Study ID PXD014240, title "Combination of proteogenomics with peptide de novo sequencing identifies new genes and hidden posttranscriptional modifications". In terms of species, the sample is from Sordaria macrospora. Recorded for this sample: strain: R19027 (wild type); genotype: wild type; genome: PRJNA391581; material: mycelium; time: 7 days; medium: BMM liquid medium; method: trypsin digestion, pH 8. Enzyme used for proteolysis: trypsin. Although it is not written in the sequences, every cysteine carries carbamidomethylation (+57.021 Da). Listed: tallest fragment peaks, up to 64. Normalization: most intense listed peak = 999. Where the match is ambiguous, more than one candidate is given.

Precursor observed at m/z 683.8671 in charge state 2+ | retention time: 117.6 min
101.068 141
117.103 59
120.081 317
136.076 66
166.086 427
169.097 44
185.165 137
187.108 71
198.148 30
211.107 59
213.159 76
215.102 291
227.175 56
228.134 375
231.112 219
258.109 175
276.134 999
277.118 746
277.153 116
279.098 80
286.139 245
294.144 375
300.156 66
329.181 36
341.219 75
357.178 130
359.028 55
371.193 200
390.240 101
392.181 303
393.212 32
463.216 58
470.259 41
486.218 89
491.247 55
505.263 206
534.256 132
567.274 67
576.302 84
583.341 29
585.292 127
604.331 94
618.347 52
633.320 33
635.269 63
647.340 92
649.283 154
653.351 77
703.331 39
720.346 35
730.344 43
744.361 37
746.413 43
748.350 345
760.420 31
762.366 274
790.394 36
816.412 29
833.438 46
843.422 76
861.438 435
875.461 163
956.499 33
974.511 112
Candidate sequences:
1. VDAALDYLLVQF 99%
Modified residues: none
Elemental formula: C65H99N13O19
Calculated mass: 1365.7180 Da
Precursor mass error: +1.2 ppm
Intensity explained: 76%
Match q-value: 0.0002
From protein: Transaldolase (SMACR_05032, A0A8S9A325)
Protein positions: 71-82
Organism: Sordaria macrospora
Observed mass: 1365.720 Da
Termini: one end was not made by the enzyme
Order not shown by the fragments: V1-D2
Annotated peaks:
  276.134 y2-H2O
  277.118 y2-NH3
  861.438 b8
  166.086 y1
  228.134 internal VQ
  294.144 y2
  748.350 b7
  120.081 imm F
  392.181 internal LDY
  215.102 b2
  286.139 b3
  505.263 internal LDYL
  371.193 internal DAAL
  258.109 internal DAA
  185.165 internal LV-CO
  357.178 b4
  585.292 b6
  277.153 internal YL
  974.511 b9
  390.240 internal YLL
  279.098 internal DY
  843.422 b8-H2O
  213.159 internal LV
  341.219 internal LVQ
  187.108 a2
  567.274 b6-H2O
  136.076 imm Y
  300.156 internal ALD
  463.216 internal ALDY
  227.175 internal LL
  833.438 a8
  730.344 b7-H2O
  470.259 b5
  329.181 a4
  956.499 b9-H2O
  393.212 y3